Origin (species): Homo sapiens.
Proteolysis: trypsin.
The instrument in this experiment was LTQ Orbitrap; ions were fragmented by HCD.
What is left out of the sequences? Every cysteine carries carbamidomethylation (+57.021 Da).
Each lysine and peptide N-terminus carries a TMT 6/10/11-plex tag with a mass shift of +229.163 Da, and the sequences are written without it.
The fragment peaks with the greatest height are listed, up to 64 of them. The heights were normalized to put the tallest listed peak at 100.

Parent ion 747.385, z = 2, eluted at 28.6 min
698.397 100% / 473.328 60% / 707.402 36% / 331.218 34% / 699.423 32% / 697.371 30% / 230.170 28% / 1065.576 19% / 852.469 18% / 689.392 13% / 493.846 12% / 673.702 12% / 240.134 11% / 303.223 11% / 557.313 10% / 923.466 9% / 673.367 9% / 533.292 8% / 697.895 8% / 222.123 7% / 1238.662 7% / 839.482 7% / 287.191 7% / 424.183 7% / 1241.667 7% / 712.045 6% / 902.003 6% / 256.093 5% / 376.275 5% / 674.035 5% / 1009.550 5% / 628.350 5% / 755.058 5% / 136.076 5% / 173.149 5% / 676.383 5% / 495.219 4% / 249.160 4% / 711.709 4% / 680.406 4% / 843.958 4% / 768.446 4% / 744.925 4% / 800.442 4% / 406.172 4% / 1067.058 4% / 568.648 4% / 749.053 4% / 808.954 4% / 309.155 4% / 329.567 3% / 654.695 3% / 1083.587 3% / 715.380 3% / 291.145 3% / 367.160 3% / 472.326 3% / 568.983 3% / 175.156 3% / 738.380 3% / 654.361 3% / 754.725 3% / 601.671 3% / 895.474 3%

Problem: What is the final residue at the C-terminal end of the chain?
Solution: It is lysine (K).

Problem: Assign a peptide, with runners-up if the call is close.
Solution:
- TPEAS(+79.97)PEPK	high

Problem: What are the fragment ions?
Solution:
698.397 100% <precursor-H3PO4 2+> / 473.328 60% <y2> / 707.402 36% <none> / 331.218 34% <b1> / 699.423 32% <y4> / 697.371 30% <b5-H3PO4> / 230.170 28% <intact tag> / 1065.576 19% <y8-H3PO4> / 852.469 18% <none> / 689.392 13% <none> / 493.846 12% <none> / 673.702 12% <none> / 240.134 11% <none> / 303.223 11% <a1> / 557.313 10% <b3> / 923.466 9% <b7-H3PO4> / 673.367 9% <none> / 533.292 8% <y8-H3PO4 2+> / 697.895 8% <none> / 222.123 7% <none> / 1238.662 7% <none> / 839.482 7% <y6-H3PO4> / 287.191 7% <none> / 424.183 7% <none> / 1241.667 7% <none> / 712.045 6% <none> / 902.003 6% <none> / 256.093 5% <none> / 376.275 5% <y1> / 674.035 5% <none> / 1009.550 5% <none> / 628.350 5% <b4> / 755.058 5% <none> / 136.076 5% <none> / 173.149 5% <none> / 676.383 5% <none> / 495.219 4% <none> / 249.160 4% <none> / 711.709 4% <none> / 680.406 4% <none> / 843.958 4% <none> / 768.446 4% <y5-H3PO4> / 744.925 4% <none> / 800.442 4% <none> / 406.172 4% <none> / 1067.058 4% <none> / 568.648 4% <none> / 749.053 4% <none> / 808.954 4% <none> / 309.155 4% <none> / 329.567 3% <none> / 654.695 3% <none> / 1083.587 3% <none> / 715.380 3% <none> / 291.145 3% <none> / 367.160 3% <none> / 472.326 3% <none> / 568.983 3% <none> / 175.156 3% <none> / 738.380 3% <precursor-H2O 2+> / 654.361 3% <none> / 754.725 3% <none> / 601.671 3% <none> / 895.474 3% <none>

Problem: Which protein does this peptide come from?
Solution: 26S proteasome non-ATPase regulatory subunit 1 (PSMD1, Q99460), residues 311 to 319.

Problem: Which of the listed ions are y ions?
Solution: y1, y2 and y4.